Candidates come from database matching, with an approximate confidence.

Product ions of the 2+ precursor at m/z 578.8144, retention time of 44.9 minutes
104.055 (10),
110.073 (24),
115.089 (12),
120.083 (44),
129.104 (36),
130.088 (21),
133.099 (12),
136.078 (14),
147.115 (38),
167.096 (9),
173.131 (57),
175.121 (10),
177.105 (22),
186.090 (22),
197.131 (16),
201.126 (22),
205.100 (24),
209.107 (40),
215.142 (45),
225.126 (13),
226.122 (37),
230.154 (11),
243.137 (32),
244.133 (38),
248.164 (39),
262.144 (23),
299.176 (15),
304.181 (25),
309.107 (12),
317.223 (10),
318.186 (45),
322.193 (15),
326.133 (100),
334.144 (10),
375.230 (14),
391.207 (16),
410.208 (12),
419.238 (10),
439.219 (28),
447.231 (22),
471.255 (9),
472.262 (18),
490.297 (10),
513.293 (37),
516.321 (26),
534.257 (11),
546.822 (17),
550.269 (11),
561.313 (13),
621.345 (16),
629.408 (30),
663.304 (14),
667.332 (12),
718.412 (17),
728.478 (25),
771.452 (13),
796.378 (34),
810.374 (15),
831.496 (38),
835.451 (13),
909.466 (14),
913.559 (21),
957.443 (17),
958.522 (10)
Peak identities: 147.115 [y1 +K], 248.164 [y2 +T], 490.297 [y4 +EI], 718.412 [y6 +LD], 831.496 [y7 +I], 513.293 [y8++ +H(+57.02)], 326.133 [b2 +MH(+57.02)], 439.219 [b3 +I], 667.332 [b5 +LD], 796.378 [b6 +E], 909.466 [b7 +I], 129.104 [y1-H2O], 130.088 [y1-NH3], 230.154 [y2-H2O], 471.255 [internal ILDE], 104.055 [imm M], 110.073 [imm H]
Match: MH(+57.02)ILDEITK (confidence 75%)

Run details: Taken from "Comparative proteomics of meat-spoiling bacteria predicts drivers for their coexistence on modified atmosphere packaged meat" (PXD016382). Sample conditions: material: bacterial cells; medium: meat simulation medium; time: exponential growth phase. Digest: trypsin. MS2 spectra: HCD, acquired on Q Exactive HF-X.